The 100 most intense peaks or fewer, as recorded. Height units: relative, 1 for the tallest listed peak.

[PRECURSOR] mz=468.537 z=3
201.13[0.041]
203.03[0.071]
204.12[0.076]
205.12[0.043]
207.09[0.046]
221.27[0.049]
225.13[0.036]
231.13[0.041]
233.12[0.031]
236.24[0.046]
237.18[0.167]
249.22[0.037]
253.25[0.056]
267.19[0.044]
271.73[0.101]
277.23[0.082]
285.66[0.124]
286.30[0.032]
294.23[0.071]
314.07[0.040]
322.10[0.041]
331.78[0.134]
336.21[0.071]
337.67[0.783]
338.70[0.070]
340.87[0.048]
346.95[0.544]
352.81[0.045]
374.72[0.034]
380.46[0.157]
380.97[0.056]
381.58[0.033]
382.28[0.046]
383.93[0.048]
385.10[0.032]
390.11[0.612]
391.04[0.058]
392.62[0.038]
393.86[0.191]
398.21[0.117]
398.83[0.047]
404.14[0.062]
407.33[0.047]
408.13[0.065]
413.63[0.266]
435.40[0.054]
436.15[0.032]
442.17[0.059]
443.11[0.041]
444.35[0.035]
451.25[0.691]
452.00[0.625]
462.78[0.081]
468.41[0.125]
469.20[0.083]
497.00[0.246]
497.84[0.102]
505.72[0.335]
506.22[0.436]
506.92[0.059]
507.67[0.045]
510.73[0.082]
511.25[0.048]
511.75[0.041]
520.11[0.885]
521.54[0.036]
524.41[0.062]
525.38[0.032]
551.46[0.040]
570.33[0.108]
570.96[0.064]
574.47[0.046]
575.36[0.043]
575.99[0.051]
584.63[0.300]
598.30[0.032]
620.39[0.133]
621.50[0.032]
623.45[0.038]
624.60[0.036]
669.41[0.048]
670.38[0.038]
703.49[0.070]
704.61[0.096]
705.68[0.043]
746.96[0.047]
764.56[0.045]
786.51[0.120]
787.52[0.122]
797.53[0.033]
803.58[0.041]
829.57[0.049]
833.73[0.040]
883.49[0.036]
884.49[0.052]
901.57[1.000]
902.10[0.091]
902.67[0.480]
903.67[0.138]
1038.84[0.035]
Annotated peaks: 237.18: y2 | 277.23: b2-NH3 | 285.66: b4(2+) | 294.23: b2 | 346.95: b8(3+) | 390.11: b9(3+) | 393.86: b6(2+) | 451.25: b7(2+) | 462.78: precursor-H2O(3+) | 510.73: b8-H2O(2+) | 520.11: b8(2+) | 570.33: b4 | 584.63: b9(2+) | 786.51: b6 | 901.57: b7
Sequence: HRFETDDHEAF
How sure: firm, 99%
Modifications: none
Molecular formula: C61H82N18O21
Monoisotopic mass: 1402.5902 Da
Intensity explained: 40%
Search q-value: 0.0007
Precursor neutral mass: 1402.589 Da
Specificity: one end was not made by the enzyme
Order not fixed by the main ion series: H1-R2, F3-E4, T5-D6, A10-F11

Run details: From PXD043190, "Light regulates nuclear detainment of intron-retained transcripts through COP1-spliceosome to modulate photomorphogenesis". The material is from Arabidopsis thaliana. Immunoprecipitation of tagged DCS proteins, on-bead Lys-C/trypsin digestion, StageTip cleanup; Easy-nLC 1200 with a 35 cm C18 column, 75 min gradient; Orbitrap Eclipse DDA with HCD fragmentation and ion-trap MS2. The sample: genotype: DCS4 overexpression (Flag tag); treatment: immunoprecipitation bait DCS4 (Flag tag). The peptides result from digestion with trypsin. Which fragmentation method? HCD. Fragment tolerance: 0.5 m/z.